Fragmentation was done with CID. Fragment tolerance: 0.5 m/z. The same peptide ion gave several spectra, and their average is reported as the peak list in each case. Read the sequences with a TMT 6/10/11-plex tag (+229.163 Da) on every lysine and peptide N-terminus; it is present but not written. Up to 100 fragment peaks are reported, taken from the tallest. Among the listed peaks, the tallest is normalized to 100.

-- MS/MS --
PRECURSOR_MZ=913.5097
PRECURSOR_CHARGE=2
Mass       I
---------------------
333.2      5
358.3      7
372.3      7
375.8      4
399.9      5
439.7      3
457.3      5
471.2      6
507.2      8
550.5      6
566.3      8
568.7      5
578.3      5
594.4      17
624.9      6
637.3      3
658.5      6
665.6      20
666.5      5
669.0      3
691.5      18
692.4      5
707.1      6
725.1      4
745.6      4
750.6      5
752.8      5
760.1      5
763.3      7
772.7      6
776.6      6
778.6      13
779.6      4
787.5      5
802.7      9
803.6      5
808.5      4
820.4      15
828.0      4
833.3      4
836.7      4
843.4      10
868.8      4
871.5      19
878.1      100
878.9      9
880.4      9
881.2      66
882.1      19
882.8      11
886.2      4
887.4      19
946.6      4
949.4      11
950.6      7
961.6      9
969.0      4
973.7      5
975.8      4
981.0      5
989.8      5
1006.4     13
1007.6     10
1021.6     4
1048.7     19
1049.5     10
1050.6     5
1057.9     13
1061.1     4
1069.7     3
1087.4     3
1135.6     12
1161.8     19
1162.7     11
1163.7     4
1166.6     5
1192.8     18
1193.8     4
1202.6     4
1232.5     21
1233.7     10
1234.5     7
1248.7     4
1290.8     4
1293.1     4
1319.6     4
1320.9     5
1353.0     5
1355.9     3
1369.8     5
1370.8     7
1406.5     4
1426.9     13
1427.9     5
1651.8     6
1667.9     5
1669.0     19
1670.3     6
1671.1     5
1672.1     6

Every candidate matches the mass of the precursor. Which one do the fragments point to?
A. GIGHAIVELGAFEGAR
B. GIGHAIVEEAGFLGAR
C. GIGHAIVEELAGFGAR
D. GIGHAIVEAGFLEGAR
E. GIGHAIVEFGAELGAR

Best fit: C

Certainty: very strong, 99%
Fragment annotation:
a2	372.3
b3	457.3
y5	507.2
a4	566.3
y6	578.3
b4	594.4
b5	665.6
b5 isotope	666.5
y7	691.5
y7 isotope	692.4
a6	750.6
b6	778.6
b6 isotope	779.6
y8	820.4
y9	949.4
y10	1048.7
y10 isotope	1049.5
b9	1135.6
y11	1161.8
y11 isotope	1162.7
y12	1232.5
y12 isotope	1233.7
b10	1248.7
y13	1369.8
y14	1426.9
y14 isotope	1427.9